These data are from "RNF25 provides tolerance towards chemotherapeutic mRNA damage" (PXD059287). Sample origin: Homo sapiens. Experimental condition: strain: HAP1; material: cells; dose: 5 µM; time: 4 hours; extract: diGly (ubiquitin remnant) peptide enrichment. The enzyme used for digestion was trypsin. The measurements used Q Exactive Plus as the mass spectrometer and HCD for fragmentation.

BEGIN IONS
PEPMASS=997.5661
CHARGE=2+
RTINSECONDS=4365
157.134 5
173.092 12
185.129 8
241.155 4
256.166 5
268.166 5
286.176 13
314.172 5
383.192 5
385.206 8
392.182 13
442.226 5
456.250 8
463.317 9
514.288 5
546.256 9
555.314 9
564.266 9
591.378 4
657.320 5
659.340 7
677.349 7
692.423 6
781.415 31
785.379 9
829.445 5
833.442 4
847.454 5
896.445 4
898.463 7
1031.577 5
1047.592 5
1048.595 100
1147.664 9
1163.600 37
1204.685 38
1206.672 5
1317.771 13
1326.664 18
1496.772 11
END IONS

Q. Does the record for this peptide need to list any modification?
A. The answer is yes: a SILAC label on K19.

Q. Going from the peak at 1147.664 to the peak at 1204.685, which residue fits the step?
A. Between the peaks lies a gap of 57.021, matching glycine (G), for which the residue mass is 57.021.

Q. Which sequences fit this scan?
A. TALYDLLGVPSTATQAQIK(+4), probability 0.99

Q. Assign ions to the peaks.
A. y4 (463.317); y5 (591.378); y6 (692.423); y10 (1048.595); y11 (1147.664); y12 (1204.685); y13 (1317.771); b2 (173.092); b3 (286.176); b5 (564.266); b6 (677.349); b8 (847.454); y10-NH3 (1031.577); b3-H2O (268.166); b5-H2O (546.256); b6-H2O (659.340); b8-H2O (829.445); internal AL-CO (157.134); internal AL (185.129); internal VPST (385.206); internal LYD (392.182)

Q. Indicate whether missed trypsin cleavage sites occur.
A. No site was missed.